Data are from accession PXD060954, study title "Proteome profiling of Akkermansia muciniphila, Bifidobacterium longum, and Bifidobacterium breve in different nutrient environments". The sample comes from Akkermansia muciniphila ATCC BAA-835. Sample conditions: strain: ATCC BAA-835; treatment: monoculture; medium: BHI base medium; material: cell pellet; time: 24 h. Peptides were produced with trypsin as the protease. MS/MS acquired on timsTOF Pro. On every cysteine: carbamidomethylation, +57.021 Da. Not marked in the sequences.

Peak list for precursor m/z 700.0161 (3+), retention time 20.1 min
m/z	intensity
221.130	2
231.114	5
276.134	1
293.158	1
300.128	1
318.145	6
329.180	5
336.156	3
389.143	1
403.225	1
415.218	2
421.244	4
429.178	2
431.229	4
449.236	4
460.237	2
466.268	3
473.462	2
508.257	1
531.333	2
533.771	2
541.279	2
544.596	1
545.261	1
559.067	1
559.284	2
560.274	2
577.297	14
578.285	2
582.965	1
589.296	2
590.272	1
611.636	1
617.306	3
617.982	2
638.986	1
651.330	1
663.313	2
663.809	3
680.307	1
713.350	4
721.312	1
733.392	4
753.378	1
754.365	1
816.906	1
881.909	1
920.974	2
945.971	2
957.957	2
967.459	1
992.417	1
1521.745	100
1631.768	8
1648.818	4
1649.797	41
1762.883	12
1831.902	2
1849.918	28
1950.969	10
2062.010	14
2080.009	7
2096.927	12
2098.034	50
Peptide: FTSLQPVMQFADSDSLRR [0.99]
Theoretical neutral mass: 2097.0313 Da | Precursor mass error: -2.3 ppm | Backbone bonds with an ion: 10 of 17 | Source protein: oligopeptidase A (Amuc_2167, B2UPU6) | Taxon: Akkermansia muciniphila | Observed mass: 2097.026 Da
Fragment assignments: a2 221.13, b2-H2O 231.11, int QF 276.13, b3-H2O 318.15, int SLQ 329.18, b3 336.16, a4 421.24, b4-H2O 431.23, b4 449.24, y8(2+) 460.24, y4 531.33, y9(2+) 533.77, b5-H2O 559.28, b5-NH3 560.27, b5 577.30, y16(3+) 617.31, y11(2+) 663.31, y6 733.39, y14-NH3(2+) 816.91, y17-NH3(2+) 967.46, y13 1521.75, y14-H2O 1631.77, y14 1649.80, y15 1762.88, y16-H2O 1831.90, y16 1849.92, y17 1950.97, precursor 2098.03